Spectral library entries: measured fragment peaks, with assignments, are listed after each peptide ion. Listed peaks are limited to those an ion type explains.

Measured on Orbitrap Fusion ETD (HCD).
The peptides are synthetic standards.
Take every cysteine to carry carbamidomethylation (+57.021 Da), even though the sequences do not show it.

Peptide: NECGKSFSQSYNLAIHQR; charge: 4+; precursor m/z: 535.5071
1101.581=103 [y(9)] 851.485=287 [y(7)] 775.888=185 [y(13)²⁺] 758.331=130 [b(13)²⁺] 737.441=281 [y(6)]
732.364=86 [y(12)²⁺] 701.788=210 [b(12)²⁺] 693.273=147 [b(12)-NH3²⁺] 676.267=94 [b(6)] 658.838=304 [y(11)²⁺]
624.357=995 [y(5)] 615.325=135 [y(10)²⁺] 606.812=338 [y(10)-NH3²⁺] 606.318=120 [y(10)-H2O²⁺] 579.302=152 [y(15)³⁺]
560.292=70 [y(14)³⁺] 554.726=80 [b(10)-NH3²⁺] 553.320=985 [y(4)] 551.294=595 [y(9)²⁺] 542.780=74 [y(9)-NH3²⁺]
531.501=338 [prec-NH3⁴⁺+i] 531.253=447 [prec-NH3⁴⁺] 531.006=156 [prec-H2O⁴⁺] 507.779=235 [y(8)²⁺] 440.236=1000 [y(3)]
426.246=210 [y(7)²⁺] 404.122=129 [b(3)] 369.223=111 [y(6)²⁺] 365.142=107 [int(SYN)] 312.682=158 [y(5)²⁺]
303.177=252 [y(2)] 278.114=105 [int(YN)] 277.164=154 [y(4)²⁺] 251.102=76 [int(SY)] 223.107=161 [int(SY-CO)]
220.622=253 [y(3)²⁺] 216.097=147 [a(2)] 175.119=146 [y(1)] 136.076=380 [immonium Y] 133.043=441 [immonium C(cam)]
120.081=343 [immonium F] 110.071=99 [immonium H] 101.070=82 [immonium Q]
Assignment confidence: 0.95

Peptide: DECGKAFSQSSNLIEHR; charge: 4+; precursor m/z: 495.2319
955.496=87 [y(8)] 808.337=79 [b(7)] 781.429=93 [y(6)] 712.811=87 [b(13)²⁺] 667.386=154 [y(5)]
661.261=81 [b(6)] 659.336=77 [y(11)²⁺] 656.266=101 [b(12)²⁺] 647.259=164 [b(12)-H2O²⁺] 585.799=150 [y(10)²⁺]
555.728=77 [b(10)²⁺] 554.304=630 [y(4)] 525.269=109 [y(14)³⁺] 512.215=81 [b(9)²⁺] 478.253=155 [y(8)²⁺]
441.220=1000 [y(3)] 423.210=111 [y(3)-H2O] 405.107=86 [b(3)] 312.178=451 [y(2)] 277.656=90 [y(4)²⁺]
216.097=90 [int(SQ)] 175.119=212 [y(1)] 133.043=183 [immonium C(cam)] 120.081=572 [immonium F] 110.071=200 [immonium H]
101.071=76 [immonium Q]
Assignment confidence: 0.99